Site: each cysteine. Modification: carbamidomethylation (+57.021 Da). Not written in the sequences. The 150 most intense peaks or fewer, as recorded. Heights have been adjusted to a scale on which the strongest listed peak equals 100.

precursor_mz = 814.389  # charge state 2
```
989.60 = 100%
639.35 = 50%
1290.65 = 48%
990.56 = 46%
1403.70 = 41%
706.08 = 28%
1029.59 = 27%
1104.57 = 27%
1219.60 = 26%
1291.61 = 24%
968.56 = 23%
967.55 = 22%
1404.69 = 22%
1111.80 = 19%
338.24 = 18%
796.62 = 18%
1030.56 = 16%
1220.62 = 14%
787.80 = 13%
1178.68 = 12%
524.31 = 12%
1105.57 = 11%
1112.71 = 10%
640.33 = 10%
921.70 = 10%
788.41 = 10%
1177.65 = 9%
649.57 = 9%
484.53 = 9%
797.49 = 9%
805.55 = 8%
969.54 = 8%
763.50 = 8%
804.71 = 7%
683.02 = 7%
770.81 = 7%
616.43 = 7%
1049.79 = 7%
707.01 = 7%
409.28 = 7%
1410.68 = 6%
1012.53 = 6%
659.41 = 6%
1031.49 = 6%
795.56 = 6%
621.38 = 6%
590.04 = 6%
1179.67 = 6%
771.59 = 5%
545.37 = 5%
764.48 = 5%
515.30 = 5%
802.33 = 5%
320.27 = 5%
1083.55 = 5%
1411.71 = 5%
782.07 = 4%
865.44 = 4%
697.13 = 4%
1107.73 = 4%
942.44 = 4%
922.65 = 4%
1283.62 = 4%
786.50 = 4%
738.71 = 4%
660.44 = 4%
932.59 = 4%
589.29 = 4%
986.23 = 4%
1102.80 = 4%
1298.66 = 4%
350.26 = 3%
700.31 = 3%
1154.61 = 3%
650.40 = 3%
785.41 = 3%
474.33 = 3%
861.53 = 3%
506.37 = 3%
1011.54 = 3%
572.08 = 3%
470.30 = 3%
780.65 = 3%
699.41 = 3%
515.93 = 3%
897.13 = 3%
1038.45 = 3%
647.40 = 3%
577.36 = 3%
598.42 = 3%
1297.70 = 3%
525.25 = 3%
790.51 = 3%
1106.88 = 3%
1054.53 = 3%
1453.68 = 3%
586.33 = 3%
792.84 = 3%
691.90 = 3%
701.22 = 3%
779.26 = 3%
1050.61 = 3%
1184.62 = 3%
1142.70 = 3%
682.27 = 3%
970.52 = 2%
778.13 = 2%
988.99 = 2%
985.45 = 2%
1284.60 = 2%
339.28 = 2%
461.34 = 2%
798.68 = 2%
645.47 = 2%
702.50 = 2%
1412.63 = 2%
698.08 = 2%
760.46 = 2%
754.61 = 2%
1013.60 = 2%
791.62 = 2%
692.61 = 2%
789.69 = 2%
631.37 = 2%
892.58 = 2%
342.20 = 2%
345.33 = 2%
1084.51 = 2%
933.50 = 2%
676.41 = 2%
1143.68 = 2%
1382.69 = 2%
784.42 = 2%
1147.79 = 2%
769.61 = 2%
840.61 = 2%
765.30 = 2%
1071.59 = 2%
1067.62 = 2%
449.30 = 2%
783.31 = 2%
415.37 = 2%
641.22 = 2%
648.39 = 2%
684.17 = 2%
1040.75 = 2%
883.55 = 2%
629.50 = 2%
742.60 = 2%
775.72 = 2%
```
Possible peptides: {"SHLADDPEFAAEVAR": 0.99}
PTMs: none; Molecular formula: C70H106N20O25; Theoretical neutral mass: 1626.7638 Da; Intensity explained: 49%; Bond coverage: 13 of 14; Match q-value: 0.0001; From protein: Sec20 C-terminal domain-containing protein (CHLRE_02g090650v5, A0A2K3E180); Organism: Chlamydomonas reinhardtii; Measured neutral mass: 1626.763 Da; Order not fixed by the main ion series: S1-H2
Annotation: 320.27 b3-H2O, 338.24 b3, 345.33 y3, 409.28 b4, 474.33 y4, 506.37 b5-H2O, 524.31 b5, 525.25 b5 iso1, 545.37 y5, 598.42 y6-H2O, 616.43 y6, 621.38 b6-H2O, 639.35 b6, 640.33 b6 iso1, 763.50 y7, 805.55 parent-H2O(2+), 865.44 b8, 892.58 y8, 989.60 y9, 990.56 y9 iso1, 1012.53 b9, 1013.60 b9 iso1, 1083.55 b10, 1084.51 b10 iso1, 1104.57 y10, 1105.57 y10 iso1, 1154.61 b11, 1219.60 y11, 1220.62 y11 iso1, 1283.62 b12, 1284.60 b12 iso1, 1290.65 y12, 1291.61 y12 iso1, 1382.69 b13, 1403.70 y13, 1404.69 y13 iso1, 1453.68 b14

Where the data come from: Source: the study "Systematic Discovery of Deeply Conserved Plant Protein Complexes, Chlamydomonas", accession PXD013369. The sample is from Chlamydomonas reinhardtii. Sample conditions: run type: fraction series; material: whole cells; fraction: 50. For digestion, trypsin was used. Method used for fragmentation: CID. MS2 resolution: low (0.5 m/z tolerance).